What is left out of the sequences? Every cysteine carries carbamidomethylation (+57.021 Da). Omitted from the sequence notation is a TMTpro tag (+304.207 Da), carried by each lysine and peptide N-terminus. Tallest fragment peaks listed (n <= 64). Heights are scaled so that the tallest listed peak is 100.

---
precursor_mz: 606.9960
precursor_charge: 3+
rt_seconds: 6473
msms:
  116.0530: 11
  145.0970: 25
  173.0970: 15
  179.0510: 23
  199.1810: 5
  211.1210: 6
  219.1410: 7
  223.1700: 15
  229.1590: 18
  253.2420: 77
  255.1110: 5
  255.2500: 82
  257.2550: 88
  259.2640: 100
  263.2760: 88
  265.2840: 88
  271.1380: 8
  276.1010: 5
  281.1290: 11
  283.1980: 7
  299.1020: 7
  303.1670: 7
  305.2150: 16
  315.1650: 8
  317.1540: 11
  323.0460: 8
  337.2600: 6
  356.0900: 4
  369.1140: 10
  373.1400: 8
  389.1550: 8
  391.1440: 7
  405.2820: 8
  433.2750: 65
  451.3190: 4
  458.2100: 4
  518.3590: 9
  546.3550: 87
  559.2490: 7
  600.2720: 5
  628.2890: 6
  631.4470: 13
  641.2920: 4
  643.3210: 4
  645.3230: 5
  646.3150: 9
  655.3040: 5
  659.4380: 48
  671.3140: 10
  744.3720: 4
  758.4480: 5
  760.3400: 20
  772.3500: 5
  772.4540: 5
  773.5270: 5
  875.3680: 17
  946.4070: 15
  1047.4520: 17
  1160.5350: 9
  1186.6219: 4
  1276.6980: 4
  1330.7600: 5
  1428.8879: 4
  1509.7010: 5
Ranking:
1. QLLLTADDRVNPC (almost certain, 99%)
Mods: only the fixed ones
Molecular formula: C71[13C]7H132N20[15N]2O25S
Explained intensity: 31%
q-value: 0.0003
Species: Cricetulus griseus
Neutral mass: 1817.966 Da
Specificity: one end was not made by the enzyme
Peak assignments: 179.0510: y1+; 276.1010: y2+; 645.3230: y5+; 760.3400: y6+; 875.3680: y7+; 946.4070: y8+; 1047.4520: y9+; 1160.5350: y10+; 433.2750: b1+; 546.3550: b2+; 659.4380: b3+; 1330.7600: b9+; 772.4540: b11++; 628.2890: y5-NH3+; 405.2820: a1+; 518.3590: a2+; 631.4470: a3+; 305.2150: intact tag

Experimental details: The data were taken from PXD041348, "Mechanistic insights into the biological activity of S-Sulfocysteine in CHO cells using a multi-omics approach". In terms of species, the sample is from Cricetulus griseus. The sample: run type: fraction series; strain: CHO-K1 GS; material: cells; extract: tryptic peptides, high pH reversed-phase fraction; fraction: fraction 2. Peptides were produced with trypsin as the protease. Data were collected on timsTOF Pro.